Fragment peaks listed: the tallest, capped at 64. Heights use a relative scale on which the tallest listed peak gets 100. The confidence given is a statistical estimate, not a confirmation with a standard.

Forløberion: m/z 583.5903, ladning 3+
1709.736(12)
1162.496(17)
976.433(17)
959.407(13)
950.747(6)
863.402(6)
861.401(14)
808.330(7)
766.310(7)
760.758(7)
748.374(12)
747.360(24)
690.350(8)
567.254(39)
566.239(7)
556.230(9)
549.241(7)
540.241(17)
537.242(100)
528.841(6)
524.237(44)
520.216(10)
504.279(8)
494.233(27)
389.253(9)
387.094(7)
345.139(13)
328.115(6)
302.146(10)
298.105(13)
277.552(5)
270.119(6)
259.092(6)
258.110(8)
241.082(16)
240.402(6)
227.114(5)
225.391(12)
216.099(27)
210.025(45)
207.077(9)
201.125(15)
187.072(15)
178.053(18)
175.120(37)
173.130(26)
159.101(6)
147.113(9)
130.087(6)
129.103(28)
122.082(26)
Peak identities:
- 147.113: y1
- 389.253: y3
- 504.279: y4
- 690.350: y6
- 747.360: y7
- 861.401: y8
- 976.433: y9
- 1162.496: y11
- 201.125: b2
- 129.103: y1-H2O
- 130.087: y1-NH3
- 959.407: y9-NH3
- 766.310: y14-NH3++
- 173.130: a2
- 345.139: int. SQE
Best match: ISQEEGEDNGGEDNKK (99%)
Modified residues: none | Theoretical neutral mass: 1747.7497 Da | Backbone bonds with an ion: 9 of 15 | From protein: Vacuolar protein sorting-associated protein 4 (VPS4, P52917) | Neutral mass: 1747.749 Da

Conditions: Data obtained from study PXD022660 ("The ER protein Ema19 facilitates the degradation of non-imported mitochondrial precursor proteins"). Species in the dataset: Chlamydomonas reinhardtii and Saccharomyces cerevisiae. Sample details: material: cell lysate; medium: full medium with 2% glucose; extract: GFP-Trap co-immunoprecipitation, on-bead tryptic digest. Enzyme used for proteolysis: trypsin. The spectra were recorded on Q Exactive HF. Charge deconvolution was applied to those fragments whose charge was readable.